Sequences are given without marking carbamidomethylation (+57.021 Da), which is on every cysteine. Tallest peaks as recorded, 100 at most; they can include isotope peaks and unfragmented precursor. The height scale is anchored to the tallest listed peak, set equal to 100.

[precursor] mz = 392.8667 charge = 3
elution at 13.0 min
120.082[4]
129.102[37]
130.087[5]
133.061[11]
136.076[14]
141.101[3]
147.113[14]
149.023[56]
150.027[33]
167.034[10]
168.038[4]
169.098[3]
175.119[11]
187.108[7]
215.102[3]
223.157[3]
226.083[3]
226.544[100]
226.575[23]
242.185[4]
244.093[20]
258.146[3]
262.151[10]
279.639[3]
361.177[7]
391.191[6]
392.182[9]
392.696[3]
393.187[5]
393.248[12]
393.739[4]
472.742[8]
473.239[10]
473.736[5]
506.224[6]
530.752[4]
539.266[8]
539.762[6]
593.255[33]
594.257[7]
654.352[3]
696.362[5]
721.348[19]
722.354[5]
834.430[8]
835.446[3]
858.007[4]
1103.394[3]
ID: VDQLKSDQ[+0.9840]SR (prob. 99%)
Modified residues: deamidation on Q8; Formula: C47H81N15O20; Theoretical neutral mass: 1175.5782 Da; Precursor mass error: +0.0 ppm; Intensity explained: 28%; Residues the ladder does not order: none
Identified fragments: 175.119 y1, 262.151 y2, 391.191 y3, 506.224 y4, 593.255 y5, 721.348 y6, 361.177 y6²⁺, 834.430 y7, 539.266 y9²⁺, 215.102 b2, 472.742 y8-H2O²⁺, 473.239 y8-NH3²⁺, 530.752 y9-NH3²⁺, 654.352 b6-NH3, 187.108 a2, 473.736 y8-NH3²⁺ M+1, 594.257 y5 M+1, 722.354 y6 M+1

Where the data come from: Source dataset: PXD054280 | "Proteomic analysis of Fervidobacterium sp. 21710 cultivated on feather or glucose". Enzyme used for proteolysis: trypsin. Spectra from Orbitrap Exploris 480.